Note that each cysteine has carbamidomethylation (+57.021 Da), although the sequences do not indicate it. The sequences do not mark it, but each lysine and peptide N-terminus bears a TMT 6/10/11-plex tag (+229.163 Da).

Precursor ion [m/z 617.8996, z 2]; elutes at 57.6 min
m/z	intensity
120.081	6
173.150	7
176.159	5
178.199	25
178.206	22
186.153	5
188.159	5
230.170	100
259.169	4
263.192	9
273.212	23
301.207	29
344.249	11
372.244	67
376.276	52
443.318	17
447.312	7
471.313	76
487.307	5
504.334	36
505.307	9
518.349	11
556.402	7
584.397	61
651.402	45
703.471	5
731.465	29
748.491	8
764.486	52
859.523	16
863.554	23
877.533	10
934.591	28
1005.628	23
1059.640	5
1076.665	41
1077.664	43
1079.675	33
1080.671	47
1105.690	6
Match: AAVIFQK
Est. probability: 0.55
Next best: AAIVFQK (0.15); anything else (0.30)
Precursor neutral mass: 1233.785 Da
Fragment ions under the best match: 120.08 immonium F, 230.17 cleaved tag, 273.21 a1, 301.21 b1, 344.25 a2, 372.24 b2, 376.28 y1, 443.32 a3, 471.31 b3, 487.31 y2-NH3, 504.33 y2, 556.40 a4, 584.40 b4, 651.40 y3, 703.47 a5, 731.47 b5, 764.49 y4, 859.52 b6, 863.55 y5, 934.59 y6

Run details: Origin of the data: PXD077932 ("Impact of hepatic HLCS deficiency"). The sample was prepared from Mus musculus. The sample: run type: fraction series; material: liver; genotype: Hlcs floxed; time: 24 h fasted; tmt mix: eGFP-injected control and iCre-injected Hlcs liver knockout; fraction: 24. The enzyme used for digestion was trypsin. Acquired on Orbitrap Fusion Lumos with HCD.